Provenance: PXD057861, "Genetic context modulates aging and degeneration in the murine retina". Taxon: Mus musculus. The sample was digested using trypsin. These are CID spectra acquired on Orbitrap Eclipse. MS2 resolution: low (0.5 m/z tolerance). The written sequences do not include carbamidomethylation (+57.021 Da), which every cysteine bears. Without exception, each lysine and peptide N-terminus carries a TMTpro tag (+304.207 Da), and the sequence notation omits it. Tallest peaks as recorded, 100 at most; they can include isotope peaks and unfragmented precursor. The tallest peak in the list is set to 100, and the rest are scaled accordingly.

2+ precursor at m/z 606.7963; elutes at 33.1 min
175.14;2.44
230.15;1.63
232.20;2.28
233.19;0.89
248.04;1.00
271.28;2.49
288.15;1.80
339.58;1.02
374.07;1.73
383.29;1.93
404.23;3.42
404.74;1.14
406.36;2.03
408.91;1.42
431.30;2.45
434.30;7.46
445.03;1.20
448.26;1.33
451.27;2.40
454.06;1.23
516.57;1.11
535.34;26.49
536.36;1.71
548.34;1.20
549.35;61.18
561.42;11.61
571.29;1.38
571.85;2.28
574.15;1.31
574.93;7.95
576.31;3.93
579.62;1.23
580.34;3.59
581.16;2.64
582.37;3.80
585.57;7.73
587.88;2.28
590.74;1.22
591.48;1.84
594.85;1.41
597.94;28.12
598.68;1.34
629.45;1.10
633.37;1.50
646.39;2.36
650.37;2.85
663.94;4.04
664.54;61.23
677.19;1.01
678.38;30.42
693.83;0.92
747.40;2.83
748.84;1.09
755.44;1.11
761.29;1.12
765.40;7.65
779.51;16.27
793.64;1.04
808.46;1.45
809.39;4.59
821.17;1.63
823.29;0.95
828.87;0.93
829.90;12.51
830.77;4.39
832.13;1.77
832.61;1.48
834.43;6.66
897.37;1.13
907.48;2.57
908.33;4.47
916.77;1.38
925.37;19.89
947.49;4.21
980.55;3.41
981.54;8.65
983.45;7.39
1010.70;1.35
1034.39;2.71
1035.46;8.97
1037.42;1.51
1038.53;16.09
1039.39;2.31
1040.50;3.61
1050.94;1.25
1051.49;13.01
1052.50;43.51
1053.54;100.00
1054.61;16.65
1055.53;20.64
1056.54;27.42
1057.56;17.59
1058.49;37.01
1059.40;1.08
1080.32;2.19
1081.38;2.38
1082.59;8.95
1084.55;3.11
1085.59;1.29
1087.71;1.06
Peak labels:
175.14  y1 +R
535.34  y4 +SCL
664.54  y5 +E
779.51  y6 +D
434.30  b1 +E
549.35  b2 +D
678.38  b3 +E
765.40  b4 +S
925.37  b5 +C
1038.53  b6 +L
271.28  y2-NH3
431.30  y3-NH3
646.39  y5-H2O
747.40  b4-H2O
907.48  b5-H2O
406.36  a1
650.37  a3
597.94  parent-H2O(2+)
536.36  y4 M+1
1039.39  b6 M+1
Candidates, best first:
1) EDESCLR, probability 0.99
Modified residues: only the fixed ones
Calculated monoisotopic mass: 1211.5777 Da
Share of listed intensity explained: 38%
Backbone bonds with an ion: 6 of 6
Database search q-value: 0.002
Taxon: Mus musculus
Order not shown by the fragments: none